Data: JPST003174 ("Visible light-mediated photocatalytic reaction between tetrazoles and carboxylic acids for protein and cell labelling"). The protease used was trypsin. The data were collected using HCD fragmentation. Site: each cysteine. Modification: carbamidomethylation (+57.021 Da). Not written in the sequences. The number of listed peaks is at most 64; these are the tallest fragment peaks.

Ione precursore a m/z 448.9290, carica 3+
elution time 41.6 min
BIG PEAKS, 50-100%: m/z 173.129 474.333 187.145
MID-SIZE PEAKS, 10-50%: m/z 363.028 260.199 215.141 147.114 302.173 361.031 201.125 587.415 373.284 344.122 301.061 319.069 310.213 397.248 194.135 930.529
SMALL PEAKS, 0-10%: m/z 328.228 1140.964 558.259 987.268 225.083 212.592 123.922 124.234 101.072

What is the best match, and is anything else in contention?
SLTINNDITLLK
Estimated probability: 99%

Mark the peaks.
- 147.114: y1
- 260.199: y2
- 373.284: y3
- 187.145: y3++
- 474.333: y4
- 587.415: y5
- 930.529: y8
- 201.125: b2
- 302.173: b3
- 397.248: b4-H2O
- 173.129: a2
- 215.141: internal LT
- 344.122: internal NND

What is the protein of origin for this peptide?
Chymotrypsinogen A (P00766, Bos taurus), residues 96 to 107; number of other genes with the same peptide: 1.

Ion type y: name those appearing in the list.
y1, y2, y3, y4, y5 and y8.

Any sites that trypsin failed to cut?
No site was missed.

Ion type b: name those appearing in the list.
b2 and b3.